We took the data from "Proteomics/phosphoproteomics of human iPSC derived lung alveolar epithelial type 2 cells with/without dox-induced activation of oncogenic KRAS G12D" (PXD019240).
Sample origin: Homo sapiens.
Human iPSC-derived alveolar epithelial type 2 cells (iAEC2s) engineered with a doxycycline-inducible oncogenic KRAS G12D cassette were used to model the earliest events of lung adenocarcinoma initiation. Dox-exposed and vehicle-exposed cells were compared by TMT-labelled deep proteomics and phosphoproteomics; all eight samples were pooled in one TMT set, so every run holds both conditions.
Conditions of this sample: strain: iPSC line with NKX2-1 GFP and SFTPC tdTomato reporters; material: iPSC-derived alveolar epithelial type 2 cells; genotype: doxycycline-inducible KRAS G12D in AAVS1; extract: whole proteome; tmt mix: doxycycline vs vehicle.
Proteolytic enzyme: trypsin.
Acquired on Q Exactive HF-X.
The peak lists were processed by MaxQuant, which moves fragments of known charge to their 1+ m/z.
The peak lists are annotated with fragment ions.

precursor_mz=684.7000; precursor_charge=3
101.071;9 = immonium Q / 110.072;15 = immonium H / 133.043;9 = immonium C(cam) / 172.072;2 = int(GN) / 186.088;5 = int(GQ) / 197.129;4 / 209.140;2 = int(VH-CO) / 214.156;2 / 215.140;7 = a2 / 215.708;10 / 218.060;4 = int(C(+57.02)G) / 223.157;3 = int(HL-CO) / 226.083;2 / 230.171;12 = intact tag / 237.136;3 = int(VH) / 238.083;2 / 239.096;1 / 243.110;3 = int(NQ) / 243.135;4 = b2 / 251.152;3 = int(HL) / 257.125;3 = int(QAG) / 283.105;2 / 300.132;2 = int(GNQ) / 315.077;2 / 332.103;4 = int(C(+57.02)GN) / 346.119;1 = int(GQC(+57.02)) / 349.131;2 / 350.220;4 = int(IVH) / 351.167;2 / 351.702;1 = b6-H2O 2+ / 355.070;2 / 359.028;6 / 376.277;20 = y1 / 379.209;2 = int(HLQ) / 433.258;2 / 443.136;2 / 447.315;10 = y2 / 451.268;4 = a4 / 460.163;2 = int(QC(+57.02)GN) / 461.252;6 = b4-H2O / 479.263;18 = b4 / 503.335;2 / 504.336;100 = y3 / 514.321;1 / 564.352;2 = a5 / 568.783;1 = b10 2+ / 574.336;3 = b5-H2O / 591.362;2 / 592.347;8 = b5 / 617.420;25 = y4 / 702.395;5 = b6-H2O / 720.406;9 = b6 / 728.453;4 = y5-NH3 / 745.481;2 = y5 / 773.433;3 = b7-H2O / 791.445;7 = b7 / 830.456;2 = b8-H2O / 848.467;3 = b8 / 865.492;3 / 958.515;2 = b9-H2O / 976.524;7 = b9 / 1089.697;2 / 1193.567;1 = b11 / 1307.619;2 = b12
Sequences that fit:
* EIVHLQAGQC(+57.02)GNQIGAK(+229.16) (weak)
* EIVHIQAGQC(+57.02)GNQIGAK(+229.16) (weak)
Measured neutral mass: 2051.078 Da